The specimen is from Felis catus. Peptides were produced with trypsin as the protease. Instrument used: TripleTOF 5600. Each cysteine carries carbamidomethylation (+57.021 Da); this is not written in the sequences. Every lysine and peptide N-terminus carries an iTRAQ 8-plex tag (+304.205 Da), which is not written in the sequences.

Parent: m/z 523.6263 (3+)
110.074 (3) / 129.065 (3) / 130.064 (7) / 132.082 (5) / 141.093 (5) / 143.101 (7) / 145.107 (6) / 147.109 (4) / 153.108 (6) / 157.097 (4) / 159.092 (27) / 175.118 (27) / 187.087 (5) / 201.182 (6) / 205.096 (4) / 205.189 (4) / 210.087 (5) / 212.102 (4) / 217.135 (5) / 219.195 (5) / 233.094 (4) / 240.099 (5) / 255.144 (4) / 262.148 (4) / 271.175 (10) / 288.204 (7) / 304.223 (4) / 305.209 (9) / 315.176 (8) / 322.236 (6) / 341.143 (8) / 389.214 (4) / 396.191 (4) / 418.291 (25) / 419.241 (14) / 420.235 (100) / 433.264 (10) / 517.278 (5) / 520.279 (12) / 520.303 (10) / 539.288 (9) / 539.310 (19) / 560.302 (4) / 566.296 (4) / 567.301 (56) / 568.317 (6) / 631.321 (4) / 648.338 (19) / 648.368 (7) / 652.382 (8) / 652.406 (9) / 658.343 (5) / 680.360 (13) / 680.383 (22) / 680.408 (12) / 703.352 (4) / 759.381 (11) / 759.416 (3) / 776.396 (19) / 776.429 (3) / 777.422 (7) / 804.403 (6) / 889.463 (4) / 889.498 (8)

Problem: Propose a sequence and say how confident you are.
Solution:
  DFLLQQTMLR | 99%

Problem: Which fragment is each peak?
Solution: 175.118 = y1; 288.204 = y2; 419.241 = y3; 520.279 = y4; 648.338 = y5; 776.396 = y6; 889.498 = y7; 420.235 = b1; 567.301 = b2; 680.383 = b3; 271.175 = y2-NH3; 631.321 = y5-NH3; 759.381 = y6-NH3; 539.310 = a2; 652.406 = a3; 233.094 = internal TM; 305.209 = cleaved tag

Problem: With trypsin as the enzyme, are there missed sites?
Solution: Missed sites: 0.